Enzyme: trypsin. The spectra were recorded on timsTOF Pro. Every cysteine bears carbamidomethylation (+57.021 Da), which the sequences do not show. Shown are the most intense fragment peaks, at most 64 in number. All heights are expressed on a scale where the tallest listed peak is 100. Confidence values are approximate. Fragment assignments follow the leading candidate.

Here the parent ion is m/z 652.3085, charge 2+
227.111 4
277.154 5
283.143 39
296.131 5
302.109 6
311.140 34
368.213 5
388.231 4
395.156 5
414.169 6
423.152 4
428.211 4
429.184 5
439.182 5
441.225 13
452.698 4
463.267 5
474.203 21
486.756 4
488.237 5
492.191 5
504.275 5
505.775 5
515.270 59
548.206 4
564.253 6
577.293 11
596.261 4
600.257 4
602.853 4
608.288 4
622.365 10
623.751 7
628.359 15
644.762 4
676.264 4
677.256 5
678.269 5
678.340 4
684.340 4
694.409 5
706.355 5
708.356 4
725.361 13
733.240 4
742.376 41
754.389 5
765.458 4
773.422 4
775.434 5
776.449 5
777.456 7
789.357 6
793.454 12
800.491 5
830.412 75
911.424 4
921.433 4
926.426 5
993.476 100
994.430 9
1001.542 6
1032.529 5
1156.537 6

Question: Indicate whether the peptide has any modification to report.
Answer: No modifications to list.

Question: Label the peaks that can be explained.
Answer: 283.143 -> a2, 311.140 -> b2, 414.169 -> int YYS, 441.225 -> y3-17, 474.203 -> b3, 488.237 -> y8-18^2, 515.270 -> y4, 628.359 -> y5, 676.264 -> b5, 725.361 -> y6-18, 789.357 -> b6, 830.412 -> y7, 993.476 -> y8, 1156.537 -> y9

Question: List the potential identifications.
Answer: FYYSDIGPWR, 99%

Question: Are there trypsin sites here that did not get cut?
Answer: Missed sites: 0.

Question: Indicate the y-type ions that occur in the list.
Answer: y4, y5, y7, y8 and y9.